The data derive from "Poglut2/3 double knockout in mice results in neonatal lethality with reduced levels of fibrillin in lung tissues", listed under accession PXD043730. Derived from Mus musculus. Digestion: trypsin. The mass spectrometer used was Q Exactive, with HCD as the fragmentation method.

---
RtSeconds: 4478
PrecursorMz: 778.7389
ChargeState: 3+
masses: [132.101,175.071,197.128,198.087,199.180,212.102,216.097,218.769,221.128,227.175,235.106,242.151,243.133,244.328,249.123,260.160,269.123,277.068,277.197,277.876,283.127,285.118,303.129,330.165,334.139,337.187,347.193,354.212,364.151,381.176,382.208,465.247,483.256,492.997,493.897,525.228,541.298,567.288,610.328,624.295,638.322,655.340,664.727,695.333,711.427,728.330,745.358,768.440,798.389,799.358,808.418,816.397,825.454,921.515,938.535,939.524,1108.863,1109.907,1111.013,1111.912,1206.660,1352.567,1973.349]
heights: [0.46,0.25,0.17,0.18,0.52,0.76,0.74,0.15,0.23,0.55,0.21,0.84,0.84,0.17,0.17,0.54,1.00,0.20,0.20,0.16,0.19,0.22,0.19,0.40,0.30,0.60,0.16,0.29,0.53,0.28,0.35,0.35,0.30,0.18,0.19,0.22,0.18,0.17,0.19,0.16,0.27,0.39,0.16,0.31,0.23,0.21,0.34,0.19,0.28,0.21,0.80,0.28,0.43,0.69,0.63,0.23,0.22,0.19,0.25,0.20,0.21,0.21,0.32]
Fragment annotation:
ion	m/z
y1	132.10
a2	199.18
b2	227.18
y2-18	242.15
y2-17	243.13
y2	260.16
internal PNG	269.12
internal SSQ-18	285.12
internal SSQ	303.13
y3-17	330.17
internal FDA	334.14
y3	347.19
internal TFD	364.15
internal GLPN	382.21
internal PNGLT	483.26
b5	541.30
b6-17	638.32
b6	655.34
b7	768.44
b8-17	808.42
b8	825.45
b9-17	921.52
b9	938.54
b12	1206.66
What it could be: {"ILAQDNLGLPNGLTFDAFSSQL": "90%"}
Modifications: none | Monoisotopic mass: 2333.1903 Da | Share of listed intensity explained: 52% | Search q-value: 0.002 | From protein: Nidogen-1 (Nid1, P10493) | Species: Mus musculus | Observed mass: 2333.195 Da | Termini: one end was not made by the enzyme | Order not fixed by the main ion series: A3-D5, P10-G12, L13-S19